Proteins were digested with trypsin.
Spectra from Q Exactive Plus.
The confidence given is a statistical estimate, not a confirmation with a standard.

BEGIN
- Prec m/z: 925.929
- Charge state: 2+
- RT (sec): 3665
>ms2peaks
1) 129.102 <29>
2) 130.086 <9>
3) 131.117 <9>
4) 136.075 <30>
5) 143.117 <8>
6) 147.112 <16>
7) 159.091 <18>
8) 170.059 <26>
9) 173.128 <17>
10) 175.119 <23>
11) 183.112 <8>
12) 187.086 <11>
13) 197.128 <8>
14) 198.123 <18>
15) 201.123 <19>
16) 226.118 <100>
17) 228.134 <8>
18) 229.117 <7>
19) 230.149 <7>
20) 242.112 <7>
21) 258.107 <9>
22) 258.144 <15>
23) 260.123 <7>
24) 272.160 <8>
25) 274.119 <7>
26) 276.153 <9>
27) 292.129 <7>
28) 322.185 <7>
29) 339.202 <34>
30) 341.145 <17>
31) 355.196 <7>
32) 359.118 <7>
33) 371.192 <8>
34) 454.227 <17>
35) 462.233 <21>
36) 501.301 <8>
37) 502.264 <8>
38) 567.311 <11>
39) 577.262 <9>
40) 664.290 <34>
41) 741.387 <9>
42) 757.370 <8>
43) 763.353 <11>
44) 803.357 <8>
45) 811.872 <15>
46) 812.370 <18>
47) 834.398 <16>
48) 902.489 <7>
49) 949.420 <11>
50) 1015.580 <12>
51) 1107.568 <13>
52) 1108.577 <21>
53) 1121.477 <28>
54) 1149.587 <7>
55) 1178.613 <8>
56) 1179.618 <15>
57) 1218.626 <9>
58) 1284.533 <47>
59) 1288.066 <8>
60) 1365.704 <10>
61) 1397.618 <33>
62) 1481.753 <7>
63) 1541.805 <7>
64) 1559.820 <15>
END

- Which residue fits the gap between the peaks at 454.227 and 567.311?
  The two peaks differ by 113.084; this matches leucine or isoleucine (L/I), residue mass 113.084.

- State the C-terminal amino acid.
  K, lysine.

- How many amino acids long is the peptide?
  15 residues in total.

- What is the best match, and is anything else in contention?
  IDPQLYD[Carbamidomethyl]DAVSDWEK (strong, 85%); else something else (very weak, 15%)

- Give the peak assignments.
  y(1)-H2O+	129.102
y(1)-NH3+	130.086
Imm-Y	136.075
y(1)+	147.112
Imm-W	159.091
a(2)+	201.123
b(2)+	229.117
y(2)-H2O+	258.144
y(2)+	276.153
internal PQL	339.202
internal DPQ	341.145
internal D[Carbamidomethyl]DA	359.118
b(4)+	454.227
y(3)+	462.233
internal PQLY	502.264
b(5)+	567.311
y(4)+	577.262
y(5)+	664.290
y(6)+	763.353
y(13)-NH3++	803.357
y(13)++	811.872
y(13)++ iso1	812.370
y(7)+	834.398
y(8)+	949.420
y(9)+	1121.477
y(10)+	1284.533
y(11)+	1397.618

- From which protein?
  Early light induced protein (LHL1, B7FNY6), residues 38 to 52.

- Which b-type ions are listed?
  b2, b4 and b5.

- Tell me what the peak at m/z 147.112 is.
  m/z 147.112: y(1)+, the last residue (K), charge 1+.